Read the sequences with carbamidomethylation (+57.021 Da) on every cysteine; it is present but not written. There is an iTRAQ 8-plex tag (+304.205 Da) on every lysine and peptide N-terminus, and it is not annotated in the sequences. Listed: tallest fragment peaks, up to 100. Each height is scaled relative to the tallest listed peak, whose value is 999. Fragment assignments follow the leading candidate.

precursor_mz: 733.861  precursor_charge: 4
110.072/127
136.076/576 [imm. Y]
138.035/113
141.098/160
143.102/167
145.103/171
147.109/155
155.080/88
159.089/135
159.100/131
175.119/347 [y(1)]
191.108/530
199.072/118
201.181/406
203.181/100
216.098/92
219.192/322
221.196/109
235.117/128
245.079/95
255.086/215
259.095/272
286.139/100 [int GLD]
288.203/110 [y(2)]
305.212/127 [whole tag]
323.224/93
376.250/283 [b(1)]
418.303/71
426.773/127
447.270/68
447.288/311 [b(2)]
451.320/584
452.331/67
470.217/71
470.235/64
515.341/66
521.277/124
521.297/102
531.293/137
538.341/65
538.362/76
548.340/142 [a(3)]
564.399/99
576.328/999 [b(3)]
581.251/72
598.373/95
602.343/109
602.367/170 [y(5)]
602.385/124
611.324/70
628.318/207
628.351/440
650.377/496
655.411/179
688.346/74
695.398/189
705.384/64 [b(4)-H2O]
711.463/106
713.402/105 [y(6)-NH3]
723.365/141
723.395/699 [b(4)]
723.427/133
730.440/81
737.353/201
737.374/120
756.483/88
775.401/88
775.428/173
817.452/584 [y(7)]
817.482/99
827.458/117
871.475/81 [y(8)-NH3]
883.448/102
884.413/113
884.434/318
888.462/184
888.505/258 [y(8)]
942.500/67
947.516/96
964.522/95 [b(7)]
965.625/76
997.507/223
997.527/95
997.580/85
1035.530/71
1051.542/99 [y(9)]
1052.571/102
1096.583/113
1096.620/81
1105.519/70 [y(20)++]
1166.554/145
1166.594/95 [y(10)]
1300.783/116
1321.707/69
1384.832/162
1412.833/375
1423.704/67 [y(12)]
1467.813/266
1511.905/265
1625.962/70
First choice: AAEFPSGLDESTEQDYASQSNLLR - 99%
Modified residues: only the fixed ones; Molecular formula: C118[13C]7H194N33[15N]O47; Theoretical neutral mass: 2931.4041 Da; Share of listed intensity explained: 31%; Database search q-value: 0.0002; Protein's organism: Arachis hypogaea; Neutral mass: 2931.415 Da

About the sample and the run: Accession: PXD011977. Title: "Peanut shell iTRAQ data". The sample was sourced from Arachis hypogaea. Recorded for this sample: run type: fraction series; material: shell; extract: high-pH reversed-phase peptide fraction; itraq channels: mixed treatment conditions. The digesting enzyme was trypsin. Data acquired on TripleTOF 5600.